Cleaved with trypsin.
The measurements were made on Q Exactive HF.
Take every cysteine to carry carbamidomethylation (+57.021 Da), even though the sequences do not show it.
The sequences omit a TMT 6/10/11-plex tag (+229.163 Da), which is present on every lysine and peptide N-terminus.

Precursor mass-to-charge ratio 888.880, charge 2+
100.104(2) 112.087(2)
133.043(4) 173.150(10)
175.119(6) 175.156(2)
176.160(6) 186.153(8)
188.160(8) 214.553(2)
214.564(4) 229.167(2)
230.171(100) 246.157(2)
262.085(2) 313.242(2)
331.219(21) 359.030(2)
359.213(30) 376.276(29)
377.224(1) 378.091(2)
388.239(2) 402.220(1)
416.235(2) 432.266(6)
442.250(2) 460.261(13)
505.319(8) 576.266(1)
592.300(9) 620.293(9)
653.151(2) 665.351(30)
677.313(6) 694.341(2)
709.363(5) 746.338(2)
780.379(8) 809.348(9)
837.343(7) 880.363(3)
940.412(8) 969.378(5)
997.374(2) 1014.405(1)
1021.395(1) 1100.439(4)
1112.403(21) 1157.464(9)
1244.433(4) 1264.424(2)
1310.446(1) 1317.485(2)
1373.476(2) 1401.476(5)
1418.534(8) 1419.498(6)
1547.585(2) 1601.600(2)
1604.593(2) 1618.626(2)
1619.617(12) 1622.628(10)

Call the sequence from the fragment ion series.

From precursor m/z 888.880 and charge 2+, the neutral mass comes to 1775.745 Da.

y ions: C-terminus first, starting mass water plus a proton (19.018):
y1 376.276: +357.258 = K(+229.16)
y2 505.319: +129.043 = E
y3 665.351: +160.032 = C(+57.02)
y4 780.379: +115.028 = D
y5 940.412: +160.033 = C(+57.02)
y6 1100.439: +160.027 = C(+57.02)
y7 1157.464: +57.025 = G
y8 1317.485: +160.021 = C(+57.02)
y9 1418.534: +101.049 = T
Remainder from the last y ion to MH+: 358.22 = E with the terminal +229.16

Here is the b series, read from the N-terminus and starting from a proton (1.007):
b1 359.213: +358.206 = E with the terminal +229.16
b2 460.261: +101.048 = T
b3 620.293: +160.032 = C(+57.02)
b4 677.313: +57.020 = G
b5 837.343: +160.030 = C(+57.02)
b6 997.374: +160.031 = C(+57.02)
b7 1112.403: +115.029 = D
b9 1401.476: +289.073 = possibly C(+57.02) + E (order not shown)
Gap from the last b ion to MH+ - H2O: 357.27 = K(+229.16)

The spectrum matches ETCGCCDCEK, whose calculated mass is 1775.735 Da.

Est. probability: 99%
Peak annotations:
imm C(cam): 133.043
tag ion: 230.171
internal TC: 262.085
a(1): 331.219
b(1): 359.213
y(1): 376.276
internal CGC: 378.091
a(2): 432.266
b(2)-18: 442.250
b(2): 460.261
y(2): 505.319
a(3): 592.300
b(3): 620.293
y(3): 665.351
b(4): 677.313
y(4): 780.379
a(5): 809.348
b(5): 837.343
prec-17^2: 880.363
y(5): 940.412
a(6): 969.378
b(6): 997.374
y(6): 1100.439
b(7): 1112.403
y(7): 1157.464
y(8): 1317.485
a(9): 1373.476
b(9): 1401.476
y(9): 1418.534